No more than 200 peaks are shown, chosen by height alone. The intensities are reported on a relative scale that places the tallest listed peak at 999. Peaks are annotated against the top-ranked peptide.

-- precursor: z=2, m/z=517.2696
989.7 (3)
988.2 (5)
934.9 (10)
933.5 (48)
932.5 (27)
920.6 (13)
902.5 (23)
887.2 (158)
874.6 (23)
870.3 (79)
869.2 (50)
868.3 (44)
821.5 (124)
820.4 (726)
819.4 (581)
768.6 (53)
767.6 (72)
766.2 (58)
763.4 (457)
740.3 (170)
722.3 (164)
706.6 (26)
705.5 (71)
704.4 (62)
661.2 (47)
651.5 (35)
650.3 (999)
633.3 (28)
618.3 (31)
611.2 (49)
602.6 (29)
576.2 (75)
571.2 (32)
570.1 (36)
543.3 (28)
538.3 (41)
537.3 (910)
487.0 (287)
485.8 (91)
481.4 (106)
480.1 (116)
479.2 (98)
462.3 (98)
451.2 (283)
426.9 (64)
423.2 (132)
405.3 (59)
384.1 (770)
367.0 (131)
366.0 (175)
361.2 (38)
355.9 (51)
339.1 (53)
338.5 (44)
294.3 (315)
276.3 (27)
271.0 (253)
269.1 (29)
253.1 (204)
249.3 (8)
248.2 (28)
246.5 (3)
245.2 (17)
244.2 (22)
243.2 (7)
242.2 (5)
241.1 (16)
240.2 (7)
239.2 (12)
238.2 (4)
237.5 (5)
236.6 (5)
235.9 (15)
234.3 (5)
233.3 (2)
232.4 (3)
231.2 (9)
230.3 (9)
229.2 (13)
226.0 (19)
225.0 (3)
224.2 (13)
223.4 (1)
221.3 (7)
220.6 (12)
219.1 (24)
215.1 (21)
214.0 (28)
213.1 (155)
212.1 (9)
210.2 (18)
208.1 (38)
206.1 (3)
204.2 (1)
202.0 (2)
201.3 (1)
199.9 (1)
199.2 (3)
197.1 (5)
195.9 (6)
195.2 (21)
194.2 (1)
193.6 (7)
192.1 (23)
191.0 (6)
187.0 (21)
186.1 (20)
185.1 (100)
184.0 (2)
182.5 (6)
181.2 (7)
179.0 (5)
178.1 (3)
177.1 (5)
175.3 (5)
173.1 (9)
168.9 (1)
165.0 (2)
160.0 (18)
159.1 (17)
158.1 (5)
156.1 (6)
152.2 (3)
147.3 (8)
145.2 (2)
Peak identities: 253.1 is b2-H2O; 271.0 is b2; 294.3 is y2; 366.0 is b3-H2O; 384.1 is b3; 423.2 is y3; 479.2 is b4-H2O; 480.1 is b4-NH3; 537.3 is y4; 538.3 is y4 isotope; 611.2 is b5; 633.3 is y5-NH3; 650.3 is y5; 651.5 is y5 isotope; 722.3 is b6-H2O; 740.3 is b6; 763.4 is y6; 869.2 is b7-H2O; 870.3 is b7-NH3; 887.2 is b7
Top hit: (fo)-NQLINEFK
Confidence: very likely
Alternatives: none found
Formula: C46H72N12O15 | Error: +0.6 ppm | Backbone bonds with an ion: 6 of 7 | From protein: Small ribosomal subunit protein uS15 (rpsO, P21473) | Location: 9-16 | Neutral mass: 1032.525 Da | Order not fixed by the main ion series: N1-Q2

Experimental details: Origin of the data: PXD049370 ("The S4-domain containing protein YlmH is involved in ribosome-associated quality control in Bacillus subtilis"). The sample was taken from Bacillus subtilis subsp. subtilis str. 168. Peptides were produced with trypsin as the protease. Mass spectrometer used: Q Exactive Plus. The fragment scans are low resolution (about ±0.5 m/z).